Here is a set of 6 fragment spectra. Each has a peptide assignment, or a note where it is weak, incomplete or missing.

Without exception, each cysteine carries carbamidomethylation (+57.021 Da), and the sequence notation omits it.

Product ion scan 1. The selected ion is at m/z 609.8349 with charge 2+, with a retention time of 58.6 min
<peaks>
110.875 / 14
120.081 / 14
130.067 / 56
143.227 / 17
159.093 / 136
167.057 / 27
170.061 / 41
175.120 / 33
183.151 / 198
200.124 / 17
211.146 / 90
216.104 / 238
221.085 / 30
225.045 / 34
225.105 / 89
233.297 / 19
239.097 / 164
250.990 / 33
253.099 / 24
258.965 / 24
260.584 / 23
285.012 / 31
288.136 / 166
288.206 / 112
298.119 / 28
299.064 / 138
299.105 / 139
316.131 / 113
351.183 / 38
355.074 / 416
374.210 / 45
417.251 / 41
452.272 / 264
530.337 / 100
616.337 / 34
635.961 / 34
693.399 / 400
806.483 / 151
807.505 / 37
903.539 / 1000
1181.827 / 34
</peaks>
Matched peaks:
m/z 175.12: y1 +R
m/z 288.21: y2 +I
m/z 417.25: y3 +E
m/z 530.34: y4 +L
m/z 693.40: y5 +Y
m/z 806.48: y6 +L
m/z 903.54: y7 +P
m/z 452.27: y7++
m/z 316.13: b2 +WQ(deam)
m/z 298.12: b2-H2O
m/z 299.11: b2-NH3
m/z 288.14: a2
m/z 183.15: internal PL-CO
m/z 211.15: internal PL
m/z 374.21: internal PLY
m/z 616.34: internal PLYLE
m/z 159.09: imm W
Suggested sequence: WQ(deam)PLYLEIR
Chance of being right: 99%
Formula: C59H87N13O15; Matched intensity: 66%; From protein: Tyrosine-protein phosphatase non-receptor type 2 (PTPN2, P17706); Stretches of unproven order: W1-Q2

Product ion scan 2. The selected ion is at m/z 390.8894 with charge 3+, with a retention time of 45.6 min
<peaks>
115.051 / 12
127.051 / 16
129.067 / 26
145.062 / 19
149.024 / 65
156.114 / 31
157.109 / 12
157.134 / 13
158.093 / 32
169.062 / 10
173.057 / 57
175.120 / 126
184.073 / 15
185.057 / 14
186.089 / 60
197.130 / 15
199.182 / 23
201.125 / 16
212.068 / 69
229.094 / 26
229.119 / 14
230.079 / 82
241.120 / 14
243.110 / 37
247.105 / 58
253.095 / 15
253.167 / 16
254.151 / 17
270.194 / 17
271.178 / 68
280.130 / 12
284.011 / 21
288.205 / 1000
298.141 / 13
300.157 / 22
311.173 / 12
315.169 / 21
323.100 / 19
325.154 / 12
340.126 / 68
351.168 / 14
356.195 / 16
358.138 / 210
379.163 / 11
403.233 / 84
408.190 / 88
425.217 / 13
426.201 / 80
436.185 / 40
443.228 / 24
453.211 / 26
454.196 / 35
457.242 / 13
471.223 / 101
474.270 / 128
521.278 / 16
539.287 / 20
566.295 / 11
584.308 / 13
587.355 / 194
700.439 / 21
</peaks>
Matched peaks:
m/z 175.12: y1 +R
m/z 288.21: y2 +L
m/z 403.23: y3 +D
m/z 474.27: y4 +A
m/z 587.36: y5 +I
m/z 700.44: y6 +L
m/z 173.06: b2 +N(deam)G
m/z 230.08: b3 +G
m/z 358.14: b4 +Q
m/z 471.22: b5 +I
m/z 584.31: b6 +L
m/z 157.11: y1-H2O
m/z 158.09: y1-NH3
m/z 270.19: y2-H2O
m/z 271.18: y2-NH3
m/z 457.24: y4-NH3
m/z 212.07: b3-H2O
m/z 340.13: b4-H2O
m/z 453.21: b5-H2O
m/z 454.20: b5-NH3
m/z 566.30: b6-H2O
m/z 145.06: a2
m/z 443.23: a5
m/z 115.05: internal GG
m/z 186.09: internal GQ
m/z 201.13: internal DL-CO
m/z 229.12: internal DL
m/z 243.11: internal GGQ
m/z 300.16: internal IAD
m/z 356.20: internal GGQI
Suggested sequence: N(deam)GGQILIADLR
Chance of being right: 99%
Formula: C50H87N15O17; Matched intensity: 77%; From protein: Protein SEC13 homolog (SEC13, P55735); Stretches of unproven order: N1-G2

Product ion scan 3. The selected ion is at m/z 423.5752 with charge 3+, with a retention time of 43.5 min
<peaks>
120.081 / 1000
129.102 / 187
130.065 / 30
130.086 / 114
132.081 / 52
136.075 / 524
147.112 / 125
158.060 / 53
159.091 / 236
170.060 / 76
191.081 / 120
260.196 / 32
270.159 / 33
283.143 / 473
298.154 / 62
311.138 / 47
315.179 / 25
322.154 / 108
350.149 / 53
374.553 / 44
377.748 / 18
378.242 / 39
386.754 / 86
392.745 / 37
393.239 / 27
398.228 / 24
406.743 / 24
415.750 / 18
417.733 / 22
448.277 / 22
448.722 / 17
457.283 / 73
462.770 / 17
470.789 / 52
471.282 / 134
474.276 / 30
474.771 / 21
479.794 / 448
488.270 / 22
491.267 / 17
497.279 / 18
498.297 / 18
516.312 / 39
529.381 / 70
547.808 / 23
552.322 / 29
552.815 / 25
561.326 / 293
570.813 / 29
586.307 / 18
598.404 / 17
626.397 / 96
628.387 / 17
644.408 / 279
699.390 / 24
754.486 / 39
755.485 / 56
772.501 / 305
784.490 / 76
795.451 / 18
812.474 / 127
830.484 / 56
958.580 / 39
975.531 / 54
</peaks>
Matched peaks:
m/z 147.11: y1 +K
m/z 260.20: y2 +L
m/z 529.38: y4 +RL
m/z 644.41: y5 +D
m/z 772.50: y6 +K
m/z 386.75: y6++
m/z 958.58: y7 +W
m/z 479.79: y7++
m/z 561.33: y8++ +Y
m/z 374.55: y8+++
m/z 311.14: b2 +FY
m/z 448.72: b6++
m/z 129.10: y1-H2O
m/z 130.09: y1-NH3
m/z 626.40: y5-H2O
m/z 754.49: y6-H2O
m/z 377.75: y6-H2O++
m/z 378.24: y6-NH3++
m/z 470.79: y7-H2O++
m/z 471.28: y7-NH3++
m/z 552.32: y8-H2O++
m/z 552.82: y8-NH3++
m/z 283.14: a2
m/z 315.18: internal WK
m/z 322.15: internal YW-CO
m/z 350.15: internal YW
m/z 586.31: internal WKDR
m/z 120.08: imm F
m/z 136.08: imm Y
m/z 159.09: imm W
Suggested sequence: FYWKDRLLK
Chance of being right: 99%
Formula: C63H93N15O13; Matched intensity: 79%; From protein: Beta-galactosidase (GLB1, P16278); Stretches of unproven order: none

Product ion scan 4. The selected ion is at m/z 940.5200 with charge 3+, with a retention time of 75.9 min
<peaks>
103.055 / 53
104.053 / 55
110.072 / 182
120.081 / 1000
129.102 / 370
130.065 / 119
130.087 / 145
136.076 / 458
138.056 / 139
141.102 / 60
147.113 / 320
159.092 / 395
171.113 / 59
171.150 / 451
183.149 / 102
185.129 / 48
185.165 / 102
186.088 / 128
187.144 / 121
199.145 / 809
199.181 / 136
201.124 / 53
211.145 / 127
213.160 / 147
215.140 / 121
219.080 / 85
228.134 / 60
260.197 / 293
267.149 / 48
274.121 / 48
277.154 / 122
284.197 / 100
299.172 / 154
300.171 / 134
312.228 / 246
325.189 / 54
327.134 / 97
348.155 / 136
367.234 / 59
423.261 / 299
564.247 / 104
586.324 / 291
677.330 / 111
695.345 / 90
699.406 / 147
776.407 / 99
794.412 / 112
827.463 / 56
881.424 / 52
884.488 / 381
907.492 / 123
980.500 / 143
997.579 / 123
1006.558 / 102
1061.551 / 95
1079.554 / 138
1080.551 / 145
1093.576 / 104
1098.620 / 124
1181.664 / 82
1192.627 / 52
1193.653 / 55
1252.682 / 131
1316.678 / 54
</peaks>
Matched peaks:
m/z 147.11: y1 +K
m/z 260.20: y2 +L
m/z 423.26: y3 +Y
m/z 586.32: y4 +Y
m/z 699.41: y5 +I
m/z 827.46: y6 +Q
m/z 884.49: y7 +G
m/z 997.58: y8 +L
m/z 1098.62: y9 +T
m/z 1316.68: y11 +AM(ox)
m/z 907.49: y23+++
m/z 199.15: b2 +VV
m/z 312.23: b3 +L
m/z 1079.55: b9
m/z 1192.63: b10 +L
m/z 129.10: y1-H2O
m/z 130.09: y1-NH3
m/z 1181.66: y10-CH4SO
m/z 1061.55: b9-H2O
m/z 171.15: a2
m/z 171.11: internal VA
m/z 185.13: internal AL
m/z 185.17: internal VL-CO
m/z 186.09: internal GQ
m/z 187.14: internal TL-CO
m/z 213.16: internal VL
m/z 215.14: internal TL
m/z 219.08: internal AM(ox)
m/z 274.12: internal WS
m/z 277.15: internal IY
m/z 284.20: internal ALV
m/z 299.17: internal LGQ
m/z 300.17: internal LW
m/z 327.13: internal YY
m/z 348.16: internal FEA
m/z 104.05: imm M
m/z 120.08: imm F
m/z 136.08: imm Y
m/z 159.09: imm W
m/z 1080.55: b9 isotope
Suggested sequence: VVLWSFFEALVLVAM(ox)TLGQIYYLK
Chance of being right: 99%
Formula: C139H211N27O33S; Matched intensity: 78%; From protein: Transmembrane emp24 domain-containing protein 2 (TMED2, Q15363); Stretches of unproven order: W4-A9, V11-V13, A14-M15

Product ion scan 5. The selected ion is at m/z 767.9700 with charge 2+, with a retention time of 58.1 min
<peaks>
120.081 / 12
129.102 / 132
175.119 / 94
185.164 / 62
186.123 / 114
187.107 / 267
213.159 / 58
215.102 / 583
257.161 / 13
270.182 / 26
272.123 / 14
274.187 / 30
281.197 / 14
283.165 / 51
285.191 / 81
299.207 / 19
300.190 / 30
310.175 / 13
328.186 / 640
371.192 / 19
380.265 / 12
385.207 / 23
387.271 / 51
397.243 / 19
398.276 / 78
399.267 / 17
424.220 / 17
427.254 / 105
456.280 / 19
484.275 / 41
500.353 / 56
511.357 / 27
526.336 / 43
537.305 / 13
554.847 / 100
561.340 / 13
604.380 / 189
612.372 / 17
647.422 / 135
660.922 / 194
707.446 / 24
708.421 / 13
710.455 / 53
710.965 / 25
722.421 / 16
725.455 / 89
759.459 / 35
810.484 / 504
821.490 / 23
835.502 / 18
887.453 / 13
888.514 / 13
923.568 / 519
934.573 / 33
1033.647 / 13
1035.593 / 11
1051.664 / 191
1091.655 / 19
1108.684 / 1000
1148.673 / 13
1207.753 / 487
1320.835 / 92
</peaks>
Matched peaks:
m/z 175.12: y1 +R
m/z 274.19: y2 +V
m/z 387.27: y3 +L
m/z 500.35: y4 +L
m/z 647.42: y5 +F
m/z 810.48: y6 +Y
m/z 923.57: y7 +I
m/z 1051.66: y8 +K
m/z 526.34: y8++
m/z 1108.68: y9 +G
m/z 554.85: y9++
m/z 1207.75: y10 +V
m/z 604.38: y10++
m/z 1320.84: y11 +I
m/z 660.92: y11++
m/z 710.46: y12++ +V
m/z 215.10: b2 +DV
m/z 328.19: b3 +I
m/z 427.25: b4 +V
m/z 484.28: b5 +G
m/z 612.37: b6 +K
m/z 725.46: b7 +I
m/z 888.51: b8 +Y
m/z 1035.59: b9 +F
m/z 1148.67: b10 +L
m/z 257.16: y2-NH3
m/z 1091.66: y9-NH3
m/z 310.18: b3-H2O
m/z 707.45: b7-H2O
m/z 708.42: b7-NH3
m/z 187.11: a2
m/z 300.19: a3
m/z 456.28: a5
m/z 759.46: precursor-NH3++
m/z 185.16: internal VI-CO
m/z 186.12: internal GK
m/z 213.16: internal VI
m/z 270.18: internal IVG
m/z 285.19: internal VGK
m/z 299.21: internal GKI
m/z 398.28: internal IVGK
m/z 424.22: internal IYF
m/z 537.31: internal IYFL
m/z 120.08: imm F
Suggested sequence: DVIVGKIYFLLVR
Chance of being right: 99%
Formula: C75H123N17O17; Matched intensity: 93%; Stretches of unproven order: none

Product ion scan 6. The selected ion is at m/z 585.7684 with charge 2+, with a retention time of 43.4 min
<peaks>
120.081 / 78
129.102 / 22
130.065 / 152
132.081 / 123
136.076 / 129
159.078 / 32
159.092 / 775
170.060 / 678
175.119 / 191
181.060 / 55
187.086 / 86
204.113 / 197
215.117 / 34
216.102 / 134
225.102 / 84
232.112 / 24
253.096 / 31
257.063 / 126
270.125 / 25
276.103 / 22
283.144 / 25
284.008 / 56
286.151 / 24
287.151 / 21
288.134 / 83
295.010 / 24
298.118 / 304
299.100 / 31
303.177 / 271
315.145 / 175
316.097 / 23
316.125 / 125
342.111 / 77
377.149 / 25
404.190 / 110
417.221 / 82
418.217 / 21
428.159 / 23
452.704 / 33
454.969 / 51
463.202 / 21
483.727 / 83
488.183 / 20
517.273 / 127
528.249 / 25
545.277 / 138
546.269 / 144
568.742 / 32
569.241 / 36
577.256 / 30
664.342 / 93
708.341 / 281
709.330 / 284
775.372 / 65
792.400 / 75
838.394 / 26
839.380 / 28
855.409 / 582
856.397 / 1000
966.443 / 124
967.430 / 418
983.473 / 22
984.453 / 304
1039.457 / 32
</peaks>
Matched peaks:
m/z 175.12: y1 +R
m/z 303.18: y2 +Q
m/z 417.22: y3 +N
m/z 546.27: y4 +Q(deam)
m/z 709.33: y5 +Y
m/z 856.40: y6 +F
m/z 984.45: y7 +Q
m/z 315.15: b2 +WQ
m/z 286.15: y2-NH3
m/z 528.25: y4-H2O
m/z 839.38: y6-NH3
m/z 967.43: y7-NH3
m/z 298.12: b2-NH3
m/z 287.15: a2
m/z 577.26: precursor-NH3++
m/z 120.08: imm F
m/z 136.08: imm Y
m/z 159.09: imm W
Suggested sequence: WQFYQ(deam)NQR
Chance of being right: 75%
Close rivals: WQ(deam)FYQNQR (confidence 20%)
Localization is not certain.
From protein: Keratin, type II cuticular Hb5 (KRT85, P78386)

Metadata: Species of origin: Homo sapiens. Digestion protease: trypsin. The peptide ions were fragmented by HCD.